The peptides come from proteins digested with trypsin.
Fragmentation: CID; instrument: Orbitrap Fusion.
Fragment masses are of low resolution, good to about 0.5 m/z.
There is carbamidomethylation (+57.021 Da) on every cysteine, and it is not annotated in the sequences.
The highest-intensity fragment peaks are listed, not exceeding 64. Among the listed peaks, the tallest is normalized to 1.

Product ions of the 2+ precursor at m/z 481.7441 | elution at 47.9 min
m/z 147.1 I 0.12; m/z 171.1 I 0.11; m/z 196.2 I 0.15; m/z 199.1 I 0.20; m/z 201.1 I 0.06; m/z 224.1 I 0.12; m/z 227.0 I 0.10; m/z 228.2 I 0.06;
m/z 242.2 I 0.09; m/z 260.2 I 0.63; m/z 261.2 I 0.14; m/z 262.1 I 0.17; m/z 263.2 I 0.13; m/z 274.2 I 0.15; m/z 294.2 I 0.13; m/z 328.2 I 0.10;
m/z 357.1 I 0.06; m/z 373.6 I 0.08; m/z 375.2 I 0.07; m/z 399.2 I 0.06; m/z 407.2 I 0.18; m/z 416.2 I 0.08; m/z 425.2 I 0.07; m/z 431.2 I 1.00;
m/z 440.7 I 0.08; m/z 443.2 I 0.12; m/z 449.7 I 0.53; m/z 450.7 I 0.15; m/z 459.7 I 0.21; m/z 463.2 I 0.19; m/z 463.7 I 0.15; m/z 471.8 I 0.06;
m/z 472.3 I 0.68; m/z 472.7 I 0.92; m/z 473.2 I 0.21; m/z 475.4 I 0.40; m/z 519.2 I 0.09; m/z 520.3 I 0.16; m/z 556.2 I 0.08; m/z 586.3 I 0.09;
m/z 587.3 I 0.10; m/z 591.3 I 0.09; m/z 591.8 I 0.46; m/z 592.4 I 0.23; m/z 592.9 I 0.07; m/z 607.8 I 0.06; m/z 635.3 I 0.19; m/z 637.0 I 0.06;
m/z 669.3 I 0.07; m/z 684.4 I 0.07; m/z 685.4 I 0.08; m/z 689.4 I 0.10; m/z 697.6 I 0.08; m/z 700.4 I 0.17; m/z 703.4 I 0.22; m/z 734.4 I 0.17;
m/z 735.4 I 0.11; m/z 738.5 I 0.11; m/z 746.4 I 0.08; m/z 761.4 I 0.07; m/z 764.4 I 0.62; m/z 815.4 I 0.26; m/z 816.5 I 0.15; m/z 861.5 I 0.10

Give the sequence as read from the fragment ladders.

The precursor ion (m/z 481.7441, charge 2+) has a neutral mass of 961.474 Da.

y series, read from the C-terminus, starting from water plus a proton (19.018):
y1 147.1: +128.1 = K/Q
y2 294.2: +147.1 = maybe F, or M(+15.99)
y3 407.2: +113.0 = L/I
y4 520.3: +113.1 = L/I
y5 635.3: +115.0 = D
y6 764.4: +129.1 = E
y7 861.5: +97.1 = P
End of the y ladder to MH+: 101.0 = T

b ions, from the N-terminus, starting at a proton (1.007):
b2 199.1: +198.1 = a gap that fits P + T, or V + V (order open)
b3 328.2: +129.1 = E
b4 443.2: +115.0 = D
b6 669.3: +226.1 = a gap that fits E + P, or L/I + L/I (order open)
Interval from the last b ion to the full peptide (MH+ less H2O): 275.2 = a gap that fits C(+57.02) + D, or F + K/Q, or K/Q + M(+15.99) (order open)

What the steps support is TPEDLL<gap 147.1>(K/Q); they leave the rest open. Leu and Ile weigh the same, so both are written L.

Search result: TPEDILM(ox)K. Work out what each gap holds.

M(ox) weighs 147.035, for the gap of 147.1.
The peptide's calculated mass is 961.479 Da.

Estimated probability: 99%
Fragment ions:
y1 147.1
a2 171.1
b2 199.1
y2 294.2
b3 328.2
y3 407.2
b4-H2O 425.2
y7++ 431.2
b4 443.2
precursor-H2O++ 472.7
y4 520.3
y5 635.3
b6 669.3
y6-H2O 746.4
y6 764.4
y7 861.5